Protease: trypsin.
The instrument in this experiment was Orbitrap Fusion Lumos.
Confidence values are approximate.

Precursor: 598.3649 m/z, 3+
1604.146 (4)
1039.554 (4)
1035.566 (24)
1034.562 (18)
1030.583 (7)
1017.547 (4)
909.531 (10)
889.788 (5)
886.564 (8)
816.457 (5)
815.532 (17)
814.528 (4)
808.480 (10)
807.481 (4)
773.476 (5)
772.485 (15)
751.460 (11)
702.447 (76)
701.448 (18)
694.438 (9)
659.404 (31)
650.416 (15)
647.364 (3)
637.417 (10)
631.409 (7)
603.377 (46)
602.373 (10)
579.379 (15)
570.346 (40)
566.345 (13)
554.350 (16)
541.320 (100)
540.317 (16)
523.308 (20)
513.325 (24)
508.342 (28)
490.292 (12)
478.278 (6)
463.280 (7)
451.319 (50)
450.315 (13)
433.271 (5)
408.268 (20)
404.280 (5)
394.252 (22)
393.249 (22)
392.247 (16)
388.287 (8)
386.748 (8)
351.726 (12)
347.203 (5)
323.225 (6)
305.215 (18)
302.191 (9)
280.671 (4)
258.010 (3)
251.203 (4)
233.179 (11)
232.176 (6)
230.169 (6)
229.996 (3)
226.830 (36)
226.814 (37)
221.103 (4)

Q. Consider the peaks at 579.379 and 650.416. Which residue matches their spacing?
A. The spacing comes out at 71.037. That corresponds to alanine (A), residue mass 71.037.

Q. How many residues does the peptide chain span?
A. 13 residues long.

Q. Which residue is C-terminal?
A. Lysine, written K.

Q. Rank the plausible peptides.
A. [TMTpro]-GTPVLNSGLAAGK[TMTpro]
Conf.: 0.99

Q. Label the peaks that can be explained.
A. {"305.215": "tag ion", "451.319": "y1", "463.280": "b2", "508.342": "y2", "579.379": "y3", "631.409": "a4", "650.416": "y4", "659.404": "b4", "772.485": "b5", "1030.583": "b8"}
Probable second peptide in the scan: [TMTpro]-QGIVLATGGGSVK[TMTpro], 3+, precursor 599.04. Ions: b2 490.292, b3 603.377, y3 637.417, y4 694.438, b4 702.447, y5 751.460, y6 808.480, b5 815.532, b6 886.564, y7 909.531